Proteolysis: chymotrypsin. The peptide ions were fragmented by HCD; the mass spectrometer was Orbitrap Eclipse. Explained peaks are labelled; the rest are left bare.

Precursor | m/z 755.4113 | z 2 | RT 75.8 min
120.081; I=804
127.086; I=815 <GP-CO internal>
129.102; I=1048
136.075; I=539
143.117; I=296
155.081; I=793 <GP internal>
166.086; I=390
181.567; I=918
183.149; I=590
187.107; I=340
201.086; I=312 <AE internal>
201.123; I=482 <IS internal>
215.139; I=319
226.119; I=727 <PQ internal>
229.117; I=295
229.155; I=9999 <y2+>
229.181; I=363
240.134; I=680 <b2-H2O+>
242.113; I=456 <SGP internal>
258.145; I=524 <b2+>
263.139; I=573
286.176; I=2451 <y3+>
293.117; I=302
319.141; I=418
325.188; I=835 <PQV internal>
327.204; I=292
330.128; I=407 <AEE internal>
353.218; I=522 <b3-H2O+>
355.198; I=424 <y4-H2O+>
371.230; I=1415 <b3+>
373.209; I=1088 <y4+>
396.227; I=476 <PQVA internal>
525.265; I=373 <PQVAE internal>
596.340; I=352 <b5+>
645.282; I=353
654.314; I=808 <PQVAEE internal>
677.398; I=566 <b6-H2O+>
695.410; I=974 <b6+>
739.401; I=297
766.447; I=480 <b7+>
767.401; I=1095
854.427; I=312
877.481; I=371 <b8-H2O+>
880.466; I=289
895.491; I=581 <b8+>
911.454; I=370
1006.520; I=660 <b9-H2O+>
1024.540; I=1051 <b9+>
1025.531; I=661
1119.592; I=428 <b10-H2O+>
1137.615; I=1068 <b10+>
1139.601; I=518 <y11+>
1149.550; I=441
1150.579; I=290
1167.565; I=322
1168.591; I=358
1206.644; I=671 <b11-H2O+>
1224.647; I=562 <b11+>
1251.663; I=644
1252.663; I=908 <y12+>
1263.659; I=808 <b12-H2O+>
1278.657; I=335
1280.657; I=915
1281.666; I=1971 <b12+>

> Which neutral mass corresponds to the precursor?
The value is 1508.808 Da, the product of (m/z − 1.00728) and 2.

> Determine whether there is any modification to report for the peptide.
No reportable modification.

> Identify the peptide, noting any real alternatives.
EKLPQVAEEISGPL
Estimated confidence: almost certain, 99%
Other candidates: n/a